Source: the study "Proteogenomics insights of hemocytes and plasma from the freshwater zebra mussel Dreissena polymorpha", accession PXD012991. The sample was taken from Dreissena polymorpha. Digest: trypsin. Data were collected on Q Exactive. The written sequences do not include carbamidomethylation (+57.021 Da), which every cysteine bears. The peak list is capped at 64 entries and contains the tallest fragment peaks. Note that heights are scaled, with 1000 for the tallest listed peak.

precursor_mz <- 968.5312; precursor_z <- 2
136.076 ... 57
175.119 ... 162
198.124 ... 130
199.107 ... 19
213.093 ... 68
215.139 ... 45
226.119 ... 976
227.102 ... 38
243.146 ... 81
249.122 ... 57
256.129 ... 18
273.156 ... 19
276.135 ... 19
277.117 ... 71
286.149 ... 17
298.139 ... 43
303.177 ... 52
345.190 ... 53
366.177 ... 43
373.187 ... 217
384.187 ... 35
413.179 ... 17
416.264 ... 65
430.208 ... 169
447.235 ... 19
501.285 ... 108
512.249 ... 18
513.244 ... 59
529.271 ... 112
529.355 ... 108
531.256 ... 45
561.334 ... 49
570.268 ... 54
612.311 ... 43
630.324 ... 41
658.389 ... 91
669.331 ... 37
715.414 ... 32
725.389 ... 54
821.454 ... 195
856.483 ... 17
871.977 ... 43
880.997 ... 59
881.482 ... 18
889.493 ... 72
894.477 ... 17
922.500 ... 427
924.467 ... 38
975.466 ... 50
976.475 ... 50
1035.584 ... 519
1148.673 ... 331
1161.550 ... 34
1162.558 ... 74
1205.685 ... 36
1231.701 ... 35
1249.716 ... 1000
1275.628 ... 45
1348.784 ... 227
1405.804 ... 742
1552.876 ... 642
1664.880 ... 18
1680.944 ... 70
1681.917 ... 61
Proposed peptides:
* SAPQFGVTLLTYELLQR (prob. 99%)
Calculated monoisotopic mass: 1935.0466 Da | Intensity explained: 81% | Backbone bonds with an ion: 14 of 16 | Organism: Dreissena polymorpha | Measured neutral mass: 1935.048 Da | Order not fixed by the main ion series: S1-A2, E13-L14
Assigned peaks:
y1	175.119
y2	303.177
y3	416.264
y5	658.389
y6	821.454
y7	922.500
y8	1035.584
y9	1148.673
y10	1249.716
y11	1348.784
y12	1405.804
y13	1552.876
y14	1680.944
y15^2	889.493
b3	256.129
b4	384.187
b5	531.256
y2-17	286.149
y10-18	1231.701
b4-18	366.177
b5-18	513.244
b6-18	570.268
b7-18	669.331
internal-PQ-28	198.124
internal-TL	215.139
internal-PQ	226.119
internal-QF	276.135
internal-PQF	373.187
internal-PQFG	430.208
internal-PQFGVT	630.324
Y immonium	136.076